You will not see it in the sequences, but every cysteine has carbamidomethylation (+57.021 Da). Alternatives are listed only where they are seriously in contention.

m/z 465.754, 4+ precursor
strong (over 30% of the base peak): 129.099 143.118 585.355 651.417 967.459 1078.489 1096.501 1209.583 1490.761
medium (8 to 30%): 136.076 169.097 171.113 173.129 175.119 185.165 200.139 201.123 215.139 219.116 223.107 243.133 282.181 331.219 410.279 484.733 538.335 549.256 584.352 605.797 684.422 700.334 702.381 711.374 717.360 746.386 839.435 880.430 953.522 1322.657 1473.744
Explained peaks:
m/z 175.12: y1
m/z 331.22: y2
m/z 717.36: y5
m/z 880.43: y6
m/z 967.46: y7
m/z 1096.50: y8
m/z 1209.58: y9
m/z 1322.66: y10
m/z 1490.76: y12
m/z 171.11: b2
m/z 538.34: b6
m/z 651.42: b7
m/z 700.33: y5-NH3
m/z 1078.49: y8-H2O
m/z 1473.74: y12-NH3
m/z 143.12: a2
m/z 169.10: PA internal
m/z 200.14: AK internal
m/z 215.14: LE-CO internal
m/z 243.13: LE internal
m/z 282.18: PAL internal
m/z 410.28: LAKP internal
m/z 136.08: imm(Y)
Rank 1: GLAKPALLESYEQERR
How sure: 0.99
PTMs: none | Formula: C81H134N24O26 | Calculated monoisotopic mass: 1858.9901 Da | Cleavages seen: 10 of 15 | Organism: Sordaria macrospora | Precursor neutral mass: 1858.987 Da

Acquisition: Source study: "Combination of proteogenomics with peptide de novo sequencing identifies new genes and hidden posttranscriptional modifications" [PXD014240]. Organism of origin: Sordaria macrospora. Sample details: strain: R19027 (wild type); genotype: wild type; genome: PRJNA391581; material: mycelium; time: 7 days; medium: BMM liquid medium; method: trypsin digestion, pH 8. enzyme=trypsin.